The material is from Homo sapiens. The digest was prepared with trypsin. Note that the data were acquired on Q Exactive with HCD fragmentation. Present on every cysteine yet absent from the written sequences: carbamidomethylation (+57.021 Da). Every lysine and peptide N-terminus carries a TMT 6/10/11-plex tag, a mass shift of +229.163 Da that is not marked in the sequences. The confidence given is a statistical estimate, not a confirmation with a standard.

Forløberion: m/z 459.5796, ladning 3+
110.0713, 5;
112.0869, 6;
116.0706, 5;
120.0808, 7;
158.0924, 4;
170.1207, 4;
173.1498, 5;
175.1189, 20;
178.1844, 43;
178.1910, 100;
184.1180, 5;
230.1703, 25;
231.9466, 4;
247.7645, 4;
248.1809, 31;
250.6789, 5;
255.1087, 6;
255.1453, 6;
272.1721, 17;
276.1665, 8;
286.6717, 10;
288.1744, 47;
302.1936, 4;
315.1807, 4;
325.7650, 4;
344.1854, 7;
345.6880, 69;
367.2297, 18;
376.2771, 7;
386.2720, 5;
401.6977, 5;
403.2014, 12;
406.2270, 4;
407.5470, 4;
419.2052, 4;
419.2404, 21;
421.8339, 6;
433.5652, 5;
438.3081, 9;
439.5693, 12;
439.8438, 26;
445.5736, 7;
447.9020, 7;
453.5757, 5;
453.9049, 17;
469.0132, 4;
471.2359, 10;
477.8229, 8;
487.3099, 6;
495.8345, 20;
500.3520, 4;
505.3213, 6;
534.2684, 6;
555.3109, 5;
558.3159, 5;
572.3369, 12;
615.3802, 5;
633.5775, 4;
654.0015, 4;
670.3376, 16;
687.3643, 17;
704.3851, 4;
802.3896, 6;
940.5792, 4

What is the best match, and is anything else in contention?
1. RADDDRFPR | 99%

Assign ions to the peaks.
112.0869 = imm R-NH3, 120.0808 = imm F, 158.0924 = y1-NH3, 175.1189 = y1, 230.1703 = cleaved tag, 255.1453 = y2-NH3, 272.1721 = y2, 286.6717 = b3++, 288.1744 = y4++, 344.1854 = b4++, 345.6880 = y5++, 386.2720 = b1, 401.6977 = b5++, 403.2014 = y6++, 419.2052 = internal DRF, 419.2404 = y3, 453.5757 = parent-H2O+++, 453.9049 = parent-NH3+++, 471.2359 = b6-NH3++, 555.3109 = b3-NH3, 558.3159 = y4-NH3, 572.3369 = b3, 670.3376 = b4-NH3, 687.3643 = b4, 802.3896 = b5

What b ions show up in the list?
b1, b3, b4 and b5.

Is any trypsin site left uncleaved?
Yes, 2: after R1 and R6.

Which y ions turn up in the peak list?
y1, y2, y3, y4, y5 and y6.

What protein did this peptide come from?
Eukaryotic translation initiation factor 3 subunit A (EIF3A, Q14152), residues 1151 to 1159.